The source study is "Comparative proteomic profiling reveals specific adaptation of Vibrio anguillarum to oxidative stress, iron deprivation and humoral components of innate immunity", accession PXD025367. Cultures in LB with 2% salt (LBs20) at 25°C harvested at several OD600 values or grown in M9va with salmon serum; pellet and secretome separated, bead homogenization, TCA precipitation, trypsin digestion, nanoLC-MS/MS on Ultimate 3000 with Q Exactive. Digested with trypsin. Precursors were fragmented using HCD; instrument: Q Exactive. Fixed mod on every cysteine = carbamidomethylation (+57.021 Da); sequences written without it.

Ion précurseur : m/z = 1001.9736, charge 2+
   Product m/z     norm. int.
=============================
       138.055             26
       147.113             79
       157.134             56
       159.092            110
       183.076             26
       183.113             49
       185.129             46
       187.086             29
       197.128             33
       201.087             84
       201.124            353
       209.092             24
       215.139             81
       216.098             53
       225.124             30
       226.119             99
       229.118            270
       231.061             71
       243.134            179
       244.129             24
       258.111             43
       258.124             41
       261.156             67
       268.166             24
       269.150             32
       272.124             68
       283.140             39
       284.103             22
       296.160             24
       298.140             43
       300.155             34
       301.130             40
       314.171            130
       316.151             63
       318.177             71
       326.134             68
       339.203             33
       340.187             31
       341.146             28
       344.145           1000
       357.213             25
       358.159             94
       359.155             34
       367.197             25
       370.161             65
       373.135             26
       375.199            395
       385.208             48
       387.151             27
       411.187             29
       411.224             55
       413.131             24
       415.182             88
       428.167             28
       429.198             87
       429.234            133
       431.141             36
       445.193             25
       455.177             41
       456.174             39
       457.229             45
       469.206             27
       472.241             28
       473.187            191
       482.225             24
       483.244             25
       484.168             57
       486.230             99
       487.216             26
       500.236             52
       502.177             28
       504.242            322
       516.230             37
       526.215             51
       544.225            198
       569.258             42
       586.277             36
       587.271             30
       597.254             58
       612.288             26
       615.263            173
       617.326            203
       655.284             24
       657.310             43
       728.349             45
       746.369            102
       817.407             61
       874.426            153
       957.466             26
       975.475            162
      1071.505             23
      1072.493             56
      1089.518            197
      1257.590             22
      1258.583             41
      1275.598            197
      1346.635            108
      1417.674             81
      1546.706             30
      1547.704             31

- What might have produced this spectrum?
  IDDIEAAWNTGAEIEGGNK [confident]

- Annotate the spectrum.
  y1: 147.113
imm(W): 159.092
EA-H2O internal: 183.076
EA internal: 201.087
a2: 201.124
IE-CO internal: 215.139
NT internal: 216.098
IE-H2O internal: 225.124
b2: 229.118
DD internal: 231.061
IE internal: 243.134
y2-NH3: 244.129
GAE internal: 258.111
AW internal: 258.124
y2: 261.156
EAA internal: 272.124
IEA-H2O internal: 296.160
IEG internal: 300.155
WN internal: 301.130
IEA internal: 314.171
a3: 316.151
y3: 318.177
b3-H2O: 326.134
b3: 344.145
DIE internal: 358.159
TGAE internal: 359.155
y4: 375.199
IEAA internal: 385.208
DIEA internal: 429.198
a4: 429.234
b4: 457.229
DDIE internal: 473.187
y5-H2O: 486.230
y5-NH3: 487.216
y5: 504.242
b5: 586.277
y6: 617.326
b6: 657.310
b7: 728.349
y7: 746.369
y8: 817.407
y9: 874.426
y10-H2O: 957.466
y10: 975.475
y11-H2O: 1071.505
y11-NH3: 1072.493
y11: 1089.518
y12: 1275.598
y13: 1346.635
y14: 1417.674
y15: 1546.706
y15 isotope: 1547.704

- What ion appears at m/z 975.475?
  m/z 975.475 is labelled y10, which refers to the last 10 residues (TGAEIEGGNK), charge 1+.